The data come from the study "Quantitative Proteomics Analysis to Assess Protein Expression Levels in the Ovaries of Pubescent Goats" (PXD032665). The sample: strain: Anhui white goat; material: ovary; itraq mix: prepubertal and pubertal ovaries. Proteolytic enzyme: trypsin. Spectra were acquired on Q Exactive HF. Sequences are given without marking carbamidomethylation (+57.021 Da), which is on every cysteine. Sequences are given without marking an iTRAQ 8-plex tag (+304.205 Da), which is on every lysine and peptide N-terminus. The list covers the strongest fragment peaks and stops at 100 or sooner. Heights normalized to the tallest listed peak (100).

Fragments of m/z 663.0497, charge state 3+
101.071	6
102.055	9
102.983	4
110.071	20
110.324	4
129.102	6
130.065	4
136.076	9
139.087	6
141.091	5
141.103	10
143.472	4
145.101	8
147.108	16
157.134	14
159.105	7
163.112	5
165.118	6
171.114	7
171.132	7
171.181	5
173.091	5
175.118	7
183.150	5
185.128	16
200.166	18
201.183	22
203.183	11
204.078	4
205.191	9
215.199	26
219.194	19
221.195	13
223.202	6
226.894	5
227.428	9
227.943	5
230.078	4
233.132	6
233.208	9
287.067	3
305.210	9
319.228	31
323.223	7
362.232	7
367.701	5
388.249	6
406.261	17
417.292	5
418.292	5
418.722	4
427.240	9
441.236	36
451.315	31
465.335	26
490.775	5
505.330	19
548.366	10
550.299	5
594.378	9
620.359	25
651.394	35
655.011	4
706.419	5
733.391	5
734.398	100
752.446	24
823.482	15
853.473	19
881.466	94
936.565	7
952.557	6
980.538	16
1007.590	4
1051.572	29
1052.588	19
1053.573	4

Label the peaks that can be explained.
| m/z | ion |
|---|---|
| 157.134 | internal AL-CO |
| 171.114 | internal VA |
| 173.091 | internal AT |
| 185.128 | internal AL |
| 230.078 | internal DN |
| 406.261 | b1 |
| 451.315 | y1 |
| 505.330 | b2 |
| 594.378 | y2 |
| 620.359 | b3 |
| 651.394 | y3 |
| 733.391 | y11-NH3++ |
| 734.398 | b4 |
| 752.446 | y4 |
| 823.482 | y5 |
| 853.473 | a5 |
| 881.466 | b5 |
| 936.565 | y6 |
| 980.538 | b6 |
| 1007.590 | y7 |
| 1051.572 | b7 |

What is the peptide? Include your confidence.
TVDNFVALATGE[Methyl]K [0.90]

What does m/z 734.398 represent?
m/z 734.398 is due to b4, that is, the first 4 residues (TVDN), charge 1+.